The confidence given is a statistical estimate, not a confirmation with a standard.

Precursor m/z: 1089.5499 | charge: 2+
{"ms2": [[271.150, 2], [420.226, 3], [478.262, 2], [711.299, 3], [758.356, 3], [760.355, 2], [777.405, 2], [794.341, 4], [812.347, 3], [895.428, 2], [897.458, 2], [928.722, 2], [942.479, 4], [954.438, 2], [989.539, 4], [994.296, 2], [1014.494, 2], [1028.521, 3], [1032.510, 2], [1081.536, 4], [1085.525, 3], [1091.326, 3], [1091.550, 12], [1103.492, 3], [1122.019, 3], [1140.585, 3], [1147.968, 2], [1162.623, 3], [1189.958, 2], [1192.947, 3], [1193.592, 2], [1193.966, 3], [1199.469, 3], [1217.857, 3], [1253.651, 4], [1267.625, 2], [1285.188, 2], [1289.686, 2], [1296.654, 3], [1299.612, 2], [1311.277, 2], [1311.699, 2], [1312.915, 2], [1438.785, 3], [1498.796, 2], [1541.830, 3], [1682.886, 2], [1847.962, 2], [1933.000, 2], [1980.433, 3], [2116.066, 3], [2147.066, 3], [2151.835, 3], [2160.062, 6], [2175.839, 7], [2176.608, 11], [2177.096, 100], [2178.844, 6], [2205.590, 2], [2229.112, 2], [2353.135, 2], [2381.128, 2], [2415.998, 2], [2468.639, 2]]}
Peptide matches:
1. M[Oxidation]SSELFTLTYGALVTQLC[Carbamidomethyl]K [probable, 90%]
PTMs: oxidation on M1 and carbamidomethylation on C18 | Monoisotopic mass: 2177.0748 Da | Backbone bonds with an ion: 5 of 18 | Neutral mass: 2177.085 Da
Peak labels:
mz,ion
420.226,y3
989.539,y9
1253.651,y11
711.299,b6
812.347,b7
794.341,b7-H2O

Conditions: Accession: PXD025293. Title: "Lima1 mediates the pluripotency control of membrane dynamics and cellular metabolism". organism=Mus musculus. Conditions of this sample: treatment: proximity-dependent biotinylation of Lima1 interactors; extract: anti-biotin antibody enrichment of biotinylated peptides. The enzyme used for digestion was trypsin. The instrument used was timsTOF Pro. Fragments with a clear isotope pattern were recalculated as singly charged ions.